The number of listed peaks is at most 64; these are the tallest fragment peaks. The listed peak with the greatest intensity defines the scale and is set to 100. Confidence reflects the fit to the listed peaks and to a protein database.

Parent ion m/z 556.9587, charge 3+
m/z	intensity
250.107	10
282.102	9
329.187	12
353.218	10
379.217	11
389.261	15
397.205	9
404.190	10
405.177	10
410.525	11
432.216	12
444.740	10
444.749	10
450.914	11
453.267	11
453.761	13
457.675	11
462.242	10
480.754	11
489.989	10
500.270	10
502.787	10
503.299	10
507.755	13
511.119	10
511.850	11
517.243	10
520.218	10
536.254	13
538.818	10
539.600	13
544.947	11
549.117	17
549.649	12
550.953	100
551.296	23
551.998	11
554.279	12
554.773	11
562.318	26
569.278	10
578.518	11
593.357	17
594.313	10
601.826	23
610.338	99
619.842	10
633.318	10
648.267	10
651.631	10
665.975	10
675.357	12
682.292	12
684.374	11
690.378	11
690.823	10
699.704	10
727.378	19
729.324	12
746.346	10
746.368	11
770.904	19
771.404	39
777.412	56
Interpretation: QSSFSQVKSQSSQLK (near certain, 99%)
Chemical formula: C70H117N21O26
Calculated mass: 1667.8479 Da
Precursor mass error: +3.8 ppm
Intensity explained: 41%
Cleavages seen: 7 of 14
Observed mass: 1667.854 Da
Stretches of unproven order: S3-F4, S5-Q6, V7-K8, S11-K15
Peak identities: [(444.740, "y8-NH3^2+"), (502.787, "y9^2+"), (550.953, "p-H2O^3+"), (554.279, "b10^2+"), (562.318, "y5"), (601.826, "y11-NH3^2+"), (610.338, "y11^2+"), (648.267, "b6-NH3"), (675.357, "y12-NH3^2+"), (690.378, "y6"), (727.378, "y13^2+"), (746.346, "b7-H2O"), (770.904, "y14^2+"), (777.412, "y7")]

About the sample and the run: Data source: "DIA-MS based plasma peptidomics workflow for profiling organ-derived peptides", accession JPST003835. Sample species: Mus musculus. Sample details: material: muscle; extract: endogenous peptide extract. Undigested sample; no protease applied. Run on timsTOF HT.